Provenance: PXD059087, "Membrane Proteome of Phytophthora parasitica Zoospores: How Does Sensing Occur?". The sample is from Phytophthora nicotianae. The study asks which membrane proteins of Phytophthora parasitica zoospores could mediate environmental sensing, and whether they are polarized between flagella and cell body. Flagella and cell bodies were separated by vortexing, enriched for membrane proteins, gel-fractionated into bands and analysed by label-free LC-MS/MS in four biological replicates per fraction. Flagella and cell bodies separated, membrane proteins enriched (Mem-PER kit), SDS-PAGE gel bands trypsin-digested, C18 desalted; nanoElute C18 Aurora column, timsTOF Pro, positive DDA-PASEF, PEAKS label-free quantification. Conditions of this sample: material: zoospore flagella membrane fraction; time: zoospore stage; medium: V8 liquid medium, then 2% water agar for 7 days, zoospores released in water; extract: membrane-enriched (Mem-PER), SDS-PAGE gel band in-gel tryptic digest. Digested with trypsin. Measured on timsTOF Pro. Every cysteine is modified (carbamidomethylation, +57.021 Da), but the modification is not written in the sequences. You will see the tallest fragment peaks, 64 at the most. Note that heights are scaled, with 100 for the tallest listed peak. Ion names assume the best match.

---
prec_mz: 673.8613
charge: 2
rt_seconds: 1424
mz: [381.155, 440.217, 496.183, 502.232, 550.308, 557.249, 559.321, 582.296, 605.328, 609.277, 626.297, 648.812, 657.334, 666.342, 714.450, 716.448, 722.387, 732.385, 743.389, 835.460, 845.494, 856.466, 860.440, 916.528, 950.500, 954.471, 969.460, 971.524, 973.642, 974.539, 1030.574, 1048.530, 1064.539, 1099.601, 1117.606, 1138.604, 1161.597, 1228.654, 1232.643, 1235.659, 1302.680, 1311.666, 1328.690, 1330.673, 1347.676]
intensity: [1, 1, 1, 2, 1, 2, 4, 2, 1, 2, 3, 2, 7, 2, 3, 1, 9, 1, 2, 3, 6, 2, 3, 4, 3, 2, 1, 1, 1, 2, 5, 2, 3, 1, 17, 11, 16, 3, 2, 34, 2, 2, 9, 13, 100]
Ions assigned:
| m/z | ion |
|---|---|
| 502.232 | b5 |
| 550.308 | y10-18^2 |
| 714.450 | y6 |
| 845.494 | y7 |
| 916.528 | y8 |
| 1030.574 | y9 |
| 1099.601 | y10-18 |
| 1117.606 | y10 |
Possible peptides:
1) TQSNAMNLQVLK | high
Theoretical neutral mass: 1345.7024 Da
Precursor mass error: +4.2 ppm
Stretches of unproven order: T1-Q2, N7-K12
Further peaks fit a co-eluting peptide: WPNDIYANQVK/2 at m/z 674.34, with y5 559.321, b5 626.297, y6 722.387, y8 950.500, y9 1064.539, y10 1161.597